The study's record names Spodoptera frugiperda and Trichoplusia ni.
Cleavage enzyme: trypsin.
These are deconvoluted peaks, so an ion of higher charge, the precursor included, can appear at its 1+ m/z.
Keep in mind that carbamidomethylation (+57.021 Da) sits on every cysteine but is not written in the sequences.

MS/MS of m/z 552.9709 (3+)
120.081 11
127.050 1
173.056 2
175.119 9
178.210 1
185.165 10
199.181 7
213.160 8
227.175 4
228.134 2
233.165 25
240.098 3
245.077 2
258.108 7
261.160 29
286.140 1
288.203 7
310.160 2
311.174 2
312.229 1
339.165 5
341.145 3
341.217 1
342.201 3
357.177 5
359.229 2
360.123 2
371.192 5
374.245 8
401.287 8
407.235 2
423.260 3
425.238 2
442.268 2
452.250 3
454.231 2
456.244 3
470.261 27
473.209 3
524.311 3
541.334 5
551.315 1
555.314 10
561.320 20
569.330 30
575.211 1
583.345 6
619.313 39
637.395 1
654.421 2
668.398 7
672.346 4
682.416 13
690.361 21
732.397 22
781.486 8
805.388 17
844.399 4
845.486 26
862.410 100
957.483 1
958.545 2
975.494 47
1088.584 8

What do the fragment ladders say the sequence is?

The precursor is at m/z 552.9709, its charge is 3+, and its neutral mass is 1655.891 Da.

Take water plus a proton (19.018) as the start and read the y series from the C-terminus:
y1 175.119: +156.101 = R
y2 288.203: +113.084 = L/I
y3 401.287: +113.084 = L/I
y4 561.320: +160.033 = C(+57.02)
y5 690.361: +129.041 = E
y6 805.388: +115.027 = D
y7 862.410: +57.022 = G
y8 975.494: +113.084 = L/I
y9 1088.584: +113.090 = L/I
Step from the last y ion to MH+: 568.31 = a stretch that the mass alone does not identify

Starting from a proton (1.007), the b series reads from the N-terminus:
b2 213.160: +212.153 = a mass that would fit L/I + V
b3 342.201: +129.041 = E
b4 470.261: +128.060 = Q
b5 569.330: +99.069 = V
b6 682.416: +113.086 = L/I

These singly charged ions give only part of the sequence: <gap 212.153>EQVLLGDECLLR. Each L may be isoleucine.

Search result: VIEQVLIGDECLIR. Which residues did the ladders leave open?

VI weighs 212.152, for the gap of 212.153.
The peptide's calculated mass is 1655.892 Da.

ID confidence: confident
Annotation: y7 at 862.41, y8 at 975.49, b5 at 569.33, b4 at 470.26, y5 at 690.36, y4 at 561.32, y6 at 805.39, b6 at 682.42, a2 at 185.17, y1 at 175.12, b2 at 213.16, y3 at 401.29, y9 at 1088.58, y2 at 288.20, int EQ at 258.11, int LI-CO at 199.18, a5 at 541.33, int EQV at 357.18, int IEQ at 371.19, int EQV-H2O at 339.17, y7-H2O at 844.40, int LI at 227.18, y5-H2O at 672.35, int EQ-H2O at 240.10, b3 at 342.20, b4-H2O at 452.25, a6 at 654.42, int QV at 228.13, int GD at 173.06, a4 at 442.27, int DE at 245.08, y8-H2O at 957.48, int IGD at 286.14, int QVL at 341.22, b5-H2O at 551.32